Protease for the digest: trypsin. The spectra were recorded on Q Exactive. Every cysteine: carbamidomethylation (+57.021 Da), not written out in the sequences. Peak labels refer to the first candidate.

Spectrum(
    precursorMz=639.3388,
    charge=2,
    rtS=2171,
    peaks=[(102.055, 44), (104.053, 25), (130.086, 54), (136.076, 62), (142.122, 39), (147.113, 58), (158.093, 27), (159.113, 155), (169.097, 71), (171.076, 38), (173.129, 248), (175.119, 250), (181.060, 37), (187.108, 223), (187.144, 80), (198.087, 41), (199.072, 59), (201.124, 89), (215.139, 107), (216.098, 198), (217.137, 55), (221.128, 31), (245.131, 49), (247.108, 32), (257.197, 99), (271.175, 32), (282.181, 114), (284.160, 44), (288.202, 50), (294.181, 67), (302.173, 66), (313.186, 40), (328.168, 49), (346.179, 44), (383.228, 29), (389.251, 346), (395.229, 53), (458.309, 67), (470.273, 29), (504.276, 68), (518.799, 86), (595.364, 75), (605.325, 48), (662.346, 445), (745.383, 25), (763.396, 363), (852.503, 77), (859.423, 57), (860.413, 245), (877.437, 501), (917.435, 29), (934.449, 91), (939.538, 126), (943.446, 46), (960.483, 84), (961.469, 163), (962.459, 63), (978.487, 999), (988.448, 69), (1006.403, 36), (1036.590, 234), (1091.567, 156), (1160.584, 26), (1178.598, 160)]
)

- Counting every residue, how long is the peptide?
  12 residues long.

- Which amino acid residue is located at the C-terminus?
  R, arginine.

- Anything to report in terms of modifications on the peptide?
  The answer is no.

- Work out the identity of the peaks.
  175.119: y1 +R | 288.202: y2 +L | 389.251: y3 +T | 504.276: y4 +D | 605.325: y5 +T | 662.346: y6 +G | 763.396: y7 +T | 877.437: y8 +N | 978.487: y9 +T | 1091.567: y10 +I | 1178.598: y11 +S | 187.108: b2 +VS | 158.093: y1-NH3 | 271.175: y2-NH3 | 745.383: y7-H2O | 859.423: y8-H2O | 860.413: y8-NH3 | 960.483: y9-H2O | 1160.584: y11-H2O | 169.097: b2-H2O | 282.181: b3-H2O | 383.228: b4-H2O | 159.113: a2 | 173.129: internal SI-CO | 187.144: internal IT-CO | 198.087: internal TN-H2O | 201.124: internal SI | 215.139: internal IT | 216.098: internal TN | 284.160: internal SIT-H2O | 302.173: internal SIT

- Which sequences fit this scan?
  1) VSITNTGTDTLR 99%

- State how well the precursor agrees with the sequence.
  The error is +0.6 ppm, given a calculated m/z of 639.3384.